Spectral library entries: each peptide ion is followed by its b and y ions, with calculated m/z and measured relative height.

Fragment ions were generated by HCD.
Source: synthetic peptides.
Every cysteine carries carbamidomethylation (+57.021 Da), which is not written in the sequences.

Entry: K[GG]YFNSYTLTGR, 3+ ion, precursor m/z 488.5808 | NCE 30
136.074 77 Y immonium
175.119 6 y1
223.640 1 y4²⁺
232.140 7 y2
274.164 1 y5²⁺
333.188 43 y3
377.680 2 b5²⁺
406.208 6 b2
446.272 50 y4
509.735 3 b7²⁺
547.320 100 y5
553.277 10 b3
667.320 9 b4
710.383 9 y6
754.352 28 b5
797.415 3 y7
917.415 4 b6
1018.463 2 b7

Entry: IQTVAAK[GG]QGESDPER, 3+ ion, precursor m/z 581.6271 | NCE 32
175.119 19 y1
242.150 39 b2
343.198 14 b3
401.214 100 y3
516.241 9 y4
580.271 14 y9²⁺
603.273 29 y5
615.789 13 y10²⁺
651.308 20 y11²⁺
700.842 6 y12²⁺
732.316 14 y6
751.366 8 y13²⁺
789.337 81 y7
815.395 3 y14²⁺
917.396 48 y8
1159.534 11 y9
1230.571 11 y10
1301.608 13 y11

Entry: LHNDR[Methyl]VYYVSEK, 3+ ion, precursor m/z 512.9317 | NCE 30
147.113 19 y1
251.150 31 b2
276.155 6 y2
325.672 1 b5²⁺
363.187 13 y3
375.206 3 b6²⁺
456.738 12 b7²⁺
462.256 4 y4
529.287 7 y8²⁺
538.270 22 b8²⁺
586.801 9 y9²⁺
587.804 7 b9²⁺
625.319 6 y5
631.320 4 b10²⁺
643.822 100 y10²⁺
712.352 37 y11²⁺
749.405 1 b6
788.383 4 y6
912.469 4 b7
1075.532 4 b8

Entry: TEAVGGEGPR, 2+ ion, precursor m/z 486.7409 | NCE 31
175.119 5 y1
231.098 68 b2
272.172 2 y2
302.135 51 b3
329.193 12 y3
401.203 2 b4
458.236 3 y4
515.257 10 y5
572.279 89 y6
671.347 42 y7
742.384 100 y8
871.427 3 y9